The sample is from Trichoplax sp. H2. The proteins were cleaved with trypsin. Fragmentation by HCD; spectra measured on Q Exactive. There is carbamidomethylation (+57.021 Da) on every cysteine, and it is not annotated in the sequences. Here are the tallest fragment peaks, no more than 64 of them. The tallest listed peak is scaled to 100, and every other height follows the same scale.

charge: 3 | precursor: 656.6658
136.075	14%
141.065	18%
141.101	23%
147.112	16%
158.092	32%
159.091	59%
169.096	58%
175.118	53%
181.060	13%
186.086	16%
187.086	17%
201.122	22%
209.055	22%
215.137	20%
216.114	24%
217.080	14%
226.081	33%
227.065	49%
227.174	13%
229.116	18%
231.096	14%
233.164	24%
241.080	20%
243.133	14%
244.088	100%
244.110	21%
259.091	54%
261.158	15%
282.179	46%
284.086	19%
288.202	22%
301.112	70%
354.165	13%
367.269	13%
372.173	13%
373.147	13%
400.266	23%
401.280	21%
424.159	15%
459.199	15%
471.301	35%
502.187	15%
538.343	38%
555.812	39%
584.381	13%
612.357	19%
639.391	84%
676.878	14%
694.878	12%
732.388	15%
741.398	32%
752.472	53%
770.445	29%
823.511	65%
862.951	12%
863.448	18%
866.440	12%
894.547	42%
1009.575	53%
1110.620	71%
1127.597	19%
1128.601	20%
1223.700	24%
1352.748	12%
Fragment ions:
y5 639.391
y10 1110.620
b3 301.112
y7 823.511
Imm-W 159.091
internal-EE 259.091
y1 175.118
y6 752.472
y9 1009.575
b2-17 227.065
y8 894.547
y10^2 555.812
y4 538.343
b2-18 226.081
y13^2 741.398
y1-17 158.092
y11 1223.700
y2 288.202
y3 401.280
internal-LT 215.137
internal-EE-18 241.080
b3-17 284.086
y11^2 612.357
y15^2 M+1 863.448
internal-QG 186.086
internal-GWEE 502.187
y13-18^2 732.388
internal-TD 217.080
internal-EE-28 231.096
y12^2 676.878
internal-EL 243.133
internal-EEL 372.173
internal-EEL-18 354.165
internal-LL 227.174
internal-GWE 373.147
y12 1352.748
y15^2 862.951
Proposed sequence: DQGWEELTDAAITHLLR
Reliability: high
Chemical formula: C86H134N24O29
Calculated mass: 1966.9749 Da
Error: +0.4 ppm
Share of listed intensity explained: 64%
Protein match: Protein PTHB1 (TRIADDRAFT_22294, B3RRG2)
Protein positions: 755-771
Residues the ladder does not order: D1-Q2